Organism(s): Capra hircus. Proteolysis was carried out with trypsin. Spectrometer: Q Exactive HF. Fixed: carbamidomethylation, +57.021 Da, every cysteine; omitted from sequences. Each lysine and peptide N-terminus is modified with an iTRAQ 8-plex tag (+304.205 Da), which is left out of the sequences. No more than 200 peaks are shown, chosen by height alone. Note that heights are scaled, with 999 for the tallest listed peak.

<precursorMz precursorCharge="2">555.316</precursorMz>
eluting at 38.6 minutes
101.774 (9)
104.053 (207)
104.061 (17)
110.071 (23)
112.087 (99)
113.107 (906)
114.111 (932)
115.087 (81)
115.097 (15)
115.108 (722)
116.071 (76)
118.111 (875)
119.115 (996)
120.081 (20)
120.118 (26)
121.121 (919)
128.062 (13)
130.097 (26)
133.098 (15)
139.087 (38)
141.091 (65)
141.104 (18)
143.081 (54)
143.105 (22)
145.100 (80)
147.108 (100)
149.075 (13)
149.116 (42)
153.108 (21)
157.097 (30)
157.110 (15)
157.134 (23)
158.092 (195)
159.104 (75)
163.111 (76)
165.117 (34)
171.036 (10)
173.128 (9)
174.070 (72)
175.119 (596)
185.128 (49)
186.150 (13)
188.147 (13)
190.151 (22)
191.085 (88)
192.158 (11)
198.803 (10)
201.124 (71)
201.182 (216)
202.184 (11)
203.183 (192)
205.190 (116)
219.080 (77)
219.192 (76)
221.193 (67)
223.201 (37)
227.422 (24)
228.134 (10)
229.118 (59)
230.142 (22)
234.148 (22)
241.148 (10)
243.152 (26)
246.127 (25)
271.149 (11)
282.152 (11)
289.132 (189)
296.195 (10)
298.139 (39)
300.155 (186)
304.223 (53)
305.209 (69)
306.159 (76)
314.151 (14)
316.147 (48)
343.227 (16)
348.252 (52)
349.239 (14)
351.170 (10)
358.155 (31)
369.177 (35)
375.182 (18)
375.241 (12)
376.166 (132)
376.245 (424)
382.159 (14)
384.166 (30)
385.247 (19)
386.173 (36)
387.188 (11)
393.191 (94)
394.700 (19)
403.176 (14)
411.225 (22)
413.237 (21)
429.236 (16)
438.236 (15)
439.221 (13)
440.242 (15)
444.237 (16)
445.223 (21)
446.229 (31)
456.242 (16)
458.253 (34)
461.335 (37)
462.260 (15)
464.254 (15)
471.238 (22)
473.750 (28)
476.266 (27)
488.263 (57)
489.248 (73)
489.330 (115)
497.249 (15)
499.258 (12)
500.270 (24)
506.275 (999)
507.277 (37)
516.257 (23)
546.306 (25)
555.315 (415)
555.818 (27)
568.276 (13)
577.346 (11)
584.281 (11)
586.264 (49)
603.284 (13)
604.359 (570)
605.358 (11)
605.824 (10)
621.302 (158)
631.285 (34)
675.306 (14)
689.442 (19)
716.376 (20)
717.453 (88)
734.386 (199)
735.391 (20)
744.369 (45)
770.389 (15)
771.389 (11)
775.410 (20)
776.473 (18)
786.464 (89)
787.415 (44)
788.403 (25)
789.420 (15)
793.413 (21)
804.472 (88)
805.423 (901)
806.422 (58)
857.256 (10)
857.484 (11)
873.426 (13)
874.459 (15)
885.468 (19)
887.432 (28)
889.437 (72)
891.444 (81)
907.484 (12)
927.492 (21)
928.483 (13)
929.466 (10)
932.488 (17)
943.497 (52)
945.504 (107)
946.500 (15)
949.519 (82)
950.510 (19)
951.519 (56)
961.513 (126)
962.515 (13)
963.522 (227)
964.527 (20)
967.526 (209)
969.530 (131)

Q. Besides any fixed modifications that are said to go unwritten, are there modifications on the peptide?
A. None.

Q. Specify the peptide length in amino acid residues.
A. Residue count: 7.

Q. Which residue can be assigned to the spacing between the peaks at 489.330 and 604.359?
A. Gap 115.029: aspartate (D), residue mass 115.027.

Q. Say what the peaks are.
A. 175.119 y1, 306.159 y2, 393.191 y3, 506.275 y4, 621.302 y5, 734.386 y6, 376.245 b1, 489.330 b2, 604.359 b3, 804.472 b5, 158.092 y1-NH3, 289.132 y2-NH3, 375.182 y3-H2O, 376.166 y3-NH3, 488.263 y4-H2O, 489.248 y4-NH3, 716.376 y6-H2O, 786.464 b5-H2O, 348.252 a1, 461.335 a2, 555.315 parent²⁺, 173.128 internal LS-CO, 191.085 internal SM-CO, 201.124 internal LS, 219.080 internal SM, 229.118 internal LD, 429.236 internal LDLS, 104.053 imm. M, 112.087 imm. R-NH3, 113.107 reporter ion, 114.111 reporter ion, 115.108 reporter ion, 118.111 reporter ion, 119.115 reporter ion, 120.118 reporter ion, 121.121 reporter ion, 507.277 y4 M+1, 555.818 parent²⁺ M+1, 605.358 b3 M+1, 735.391 y6 M+1

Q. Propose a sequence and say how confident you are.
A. ALDLSMR, very high, 99%

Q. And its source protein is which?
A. Cytochrome b-c1 complex subunit 7 (LOC102183616, A0A452EHX9), residues 66 to 72 (shared; other genes: 2).

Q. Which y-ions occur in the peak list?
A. y1, y2, y3, y4, y5 and y6.

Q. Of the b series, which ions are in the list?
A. b1, b2, b3 and b5.